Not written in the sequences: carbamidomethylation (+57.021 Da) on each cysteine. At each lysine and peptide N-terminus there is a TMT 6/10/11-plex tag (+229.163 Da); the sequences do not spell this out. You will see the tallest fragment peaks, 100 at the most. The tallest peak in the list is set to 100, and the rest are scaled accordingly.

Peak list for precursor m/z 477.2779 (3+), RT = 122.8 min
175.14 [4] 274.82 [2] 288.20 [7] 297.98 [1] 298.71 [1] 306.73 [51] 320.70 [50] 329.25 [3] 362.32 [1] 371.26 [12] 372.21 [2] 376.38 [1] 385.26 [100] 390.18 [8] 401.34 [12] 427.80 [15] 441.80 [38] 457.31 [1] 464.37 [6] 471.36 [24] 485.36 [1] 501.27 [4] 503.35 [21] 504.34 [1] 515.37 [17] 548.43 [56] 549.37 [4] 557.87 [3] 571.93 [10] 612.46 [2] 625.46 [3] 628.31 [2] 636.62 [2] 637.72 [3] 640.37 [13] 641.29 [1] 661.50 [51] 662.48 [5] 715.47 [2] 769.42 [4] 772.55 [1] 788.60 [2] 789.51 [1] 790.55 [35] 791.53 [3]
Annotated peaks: 175.14 [y1], 288.20 [y2], 401.34 [y3], 548.43 [y4], 661.50 [y5], 790.55 [y6], 464.37 [y7++], 390.18 [b1], 503.35 [b2], 640.37 [b3], 320.70 [b3++], 769.42 [b4], 385.26 [b4++], 441.80 [b5++], 515.37 [b6++], 571.93 [b7++], 471.36 [parent-H2O+++], 504.34 [b2 isotope], 549.37 [y4 isotope], 641.29 [b3 isotope], 662.48 [y5 isotope], 791.53 [y6 isotope]
Suggested sequence: CLHEIFLLR 0.99
Formula: C63[13C]4H109N16[15N]O15S
Error: +0.3 ppm
Matched intensity: 80%
Cleavages seen: 8 of 8
Organism: Homo sapiens
Observed mass: 1428.812 Da
Cleavage: one end was not made by the enzyme
Residues the ladder does not order: none

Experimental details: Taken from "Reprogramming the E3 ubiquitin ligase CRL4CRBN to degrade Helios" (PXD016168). The sample originates from Homo sapiens. Experimental condition: run type: fraction series; strain: Jurkat; material: cells; health: T-cell acute lymphoblastic leukemia cell line; time: 4 hours; tmt channels: vehicle (DMSO) x3, ALV1 1 µM, ALV2 1 µM; fraction: 17. The enzyme used for digestion was trypsin. Acquisition: CID on Orbitrap Fusion Lumos. Expect fragment mass errors of up to 0.5 m/z.